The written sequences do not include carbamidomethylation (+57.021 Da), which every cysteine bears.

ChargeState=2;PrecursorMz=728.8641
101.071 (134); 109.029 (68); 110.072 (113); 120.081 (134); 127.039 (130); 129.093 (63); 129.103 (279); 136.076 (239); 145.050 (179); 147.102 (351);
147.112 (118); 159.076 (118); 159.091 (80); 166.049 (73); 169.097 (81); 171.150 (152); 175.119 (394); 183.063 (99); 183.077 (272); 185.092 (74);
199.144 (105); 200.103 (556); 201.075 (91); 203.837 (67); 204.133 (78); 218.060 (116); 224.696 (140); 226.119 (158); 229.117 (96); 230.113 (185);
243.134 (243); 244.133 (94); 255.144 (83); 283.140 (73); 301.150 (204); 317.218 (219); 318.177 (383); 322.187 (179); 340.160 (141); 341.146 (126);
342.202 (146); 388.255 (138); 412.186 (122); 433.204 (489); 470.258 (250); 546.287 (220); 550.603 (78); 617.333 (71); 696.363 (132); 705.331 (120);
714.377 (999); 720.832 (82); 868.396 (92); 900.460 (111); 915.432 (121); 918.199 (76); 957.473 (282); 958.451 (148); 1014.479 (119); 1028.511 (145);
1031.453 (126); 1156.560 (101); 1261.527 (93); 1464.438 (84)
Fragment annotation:
m/z 147.112: y1
m/z 204.133: y2
m/z 318.177: y4
m/z 433.204: y5
m/z 546.287: y6
m/z 617.333: y7
m/z 714.377: y8
m/z 900.460: y9
m/z 957.473: y10
m/z 1028.511: y11
m/z 1156.560: y13
m/z 200.103: b2
m/z 301.150: b3
m/z 129.103: y1-H2O
m/z 183.077: b2-NH3
m/z 283.140: b3-H2O
m/z 340.160: b4-H2O
m/z 341.146: b4-NH3
m/z 412.186: b5-NH3
m/z 159.076: internal TG
m/z 169.097: internal PA
m/z 229.117: internal LN[Deamidated]
m/z 230.113: internal QT
m/z 101.071: imm(Q)
m/z 159.091: imm(W)
Ranked matches:
  AQTGAAGWPALN[Deamidated]GGGK (99%)
Mods: deamidation on N12
Calculated mass: 1455.7106 Da
Explained intensity: 50%
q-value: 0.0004
Protein match: Flagellar associated protein (CHLRE_09g387689v5, A0A2K3DDV4)
Location: 569-584
Precursor neutral mass: 1455.714 Da
Residues whose order the peaks leave open: A1-Q2, G4-A5

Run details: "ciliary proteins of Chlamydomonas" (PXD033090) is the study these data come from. Sample source (organism): Chlamydomonas reinhardtii. Experimental condition: strain: 21gr (CC-1690, mt+); genotype: wild type; material: cilia. The protease used was trypsin. Acquisition: HCD on Q Exactive HF.